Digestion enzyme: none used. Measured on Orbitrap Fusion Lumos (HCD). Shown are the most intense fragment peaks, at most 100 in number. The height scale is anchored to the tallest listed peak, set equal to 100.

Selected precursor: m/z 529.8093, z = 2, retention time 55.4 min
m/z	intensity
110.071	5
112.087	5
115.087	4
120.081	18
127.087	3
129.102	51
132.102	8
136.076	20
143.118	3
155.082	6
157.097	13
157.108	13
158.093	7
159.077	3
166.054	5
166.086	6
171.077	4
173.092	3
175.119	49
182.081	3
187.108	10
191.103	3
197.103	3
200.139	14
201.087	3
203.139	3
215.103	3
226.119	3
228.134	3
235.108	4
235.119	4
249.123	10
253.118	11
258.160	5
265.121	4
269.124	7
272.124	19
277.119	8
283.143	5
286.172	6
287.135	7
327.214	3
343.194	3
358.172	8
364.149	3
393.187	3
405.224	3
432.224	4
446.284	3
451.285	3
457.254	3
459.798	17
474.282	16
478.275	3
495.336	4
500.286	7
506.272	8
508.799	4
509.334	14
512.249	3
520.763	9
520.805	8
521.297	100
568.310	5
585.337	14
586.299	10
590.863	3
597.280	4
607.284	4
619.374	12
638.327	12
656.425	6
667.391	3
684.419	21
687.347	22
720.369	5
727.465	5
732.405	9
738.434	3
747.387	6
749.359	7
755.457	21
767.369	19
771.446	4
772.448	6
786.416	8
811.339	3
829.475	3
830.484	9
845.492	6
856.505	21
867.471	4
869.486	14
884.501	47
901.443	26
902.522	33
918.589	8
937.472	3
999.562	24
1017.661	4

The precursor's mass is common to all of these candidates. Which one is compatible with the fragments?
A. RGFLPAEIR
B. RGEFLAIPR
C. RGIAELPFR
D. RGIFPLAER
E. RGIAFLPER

Option D, RGIFPLAER. Matched b and y ion counts: 7 for A, 4 for B, 6 for C, 10 for D and 7 for E.

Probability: 99%
Annotated peaks: precursor-NH3++ = 521.297, y1 = 175.119, b8 = 884.501, b6 = 684.419, b7 = 755.457, a8 = 856.505, imm. F = 120.081, b4 = 474.282, y5 = 585.337, y1-H2O = 157.108, y6 = 732.405, y3-NH3 = 358.172, precursor-H2O++ = 520.805, y1-NH3 = 158.093, y2-NH3 = 287.135, y7 = 845.492, a6 = 656.425, b5++ = 286.172, a7 = 727.465, y5-NH3 = 568.310, imm. R-NH3 = 112.087, b8-NH3 = 867.471, b2-NH3 = 197.103, b4-NH3 = 457.254, b7-NH3 = 738.434, b3 = 327.214, b6-NH3 = 667.391